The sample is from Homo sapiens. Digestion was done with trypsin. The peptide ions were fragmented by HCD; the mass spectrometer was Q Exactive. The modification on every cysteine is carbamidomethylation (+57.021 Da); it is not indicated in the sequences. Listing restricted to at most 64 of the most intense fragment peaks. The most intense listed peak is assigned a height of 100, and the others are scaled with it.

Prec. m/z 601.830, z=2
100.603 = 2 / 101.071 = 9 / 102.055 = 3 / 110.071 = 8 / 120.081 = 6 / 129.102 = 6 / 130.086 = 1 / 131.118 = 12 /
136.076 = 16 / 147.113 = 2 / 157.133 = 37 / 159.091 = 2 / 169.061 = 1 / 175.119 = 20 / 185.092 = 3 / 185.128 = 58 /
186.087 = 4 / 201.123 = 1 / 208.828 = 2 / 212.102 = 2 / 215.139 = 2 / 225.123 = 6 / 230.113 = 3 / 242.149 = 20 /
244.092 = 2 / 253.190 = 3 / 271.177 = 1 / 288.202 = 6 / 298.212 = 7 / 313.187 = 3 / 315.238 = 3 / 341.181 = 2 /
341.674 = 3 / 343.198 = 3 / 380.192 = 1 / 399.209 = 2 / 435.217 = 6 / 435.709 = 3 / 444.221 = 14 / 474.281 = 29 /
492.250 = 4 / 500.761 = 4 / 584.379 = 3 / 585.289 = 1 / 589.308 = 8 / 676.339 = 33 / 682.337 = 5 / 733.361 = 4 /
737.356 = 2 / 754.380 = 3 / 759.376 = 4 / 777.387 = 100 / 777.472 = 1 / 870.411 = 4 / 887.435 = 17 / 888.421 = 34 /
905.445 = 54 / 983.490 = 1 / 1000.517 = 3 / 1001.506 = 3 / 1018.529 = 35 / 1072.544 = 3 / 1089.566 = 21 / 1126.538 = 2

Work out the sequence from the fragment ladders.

Precursor record: m/z 601.830 | charge 2+ | neutral mass 1201.645 Da.

y ions: C-terminus first, starting mass water plus a proton (19.018):
y1 175.119: +156.101 = R
y2 288.202: +113.083 = L/I
y3 474.281: +186.079 = W
y4 589.308: +115.027 = D
y5 676.339: +87.031 = S
y6 777.387: +101.048 = T
y7 905.445: +128.058 = Q
y8 1018.529: +113.084 = L/I
y9 1089.566: +71.037 = A
From the last y ion to the whole peptide (MH+): 113.09 = L/I

We read the b series from the N-terminus, starting from a proton (1.007):
b2 185.128: +184.121 = perhaps A + L/I (order unknown)
b3 298.212: +113.084 = L/I

The assignment is LALQTSDWIR, and calculation gives its mass as 1201.646 Da. These steps cannot tell L from I.

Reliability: 0.99
Assigned peaks: 175.119: y1, 288.202: y2, 474.281: y3, 589.308: y4, 676.339: y5, 777.387: y6, 905.445: y7, 1018.529: y8, 1089.566: y9, 185.128: b2, 298.212: b3, 271.177: y2-NH3, 759.376: y6-H2O, 380.192: y6-H2O++, 887.435: y7-H2O, 888.421: y7-NH3, 444.221: y7-H2O++, 1000.517: y8-H2O, 1001.506: y8-NH3, 500.761: y8-H2O++, 1072.544: y9-NH3, 157.133: a2, 212.102: internal QT-H2O, 230.113: internal QT, 242.149: internal LQ, 313.187: internal ALQ, 343.198: internal LQT, 101.071: imm. Q, 159.091: imm. W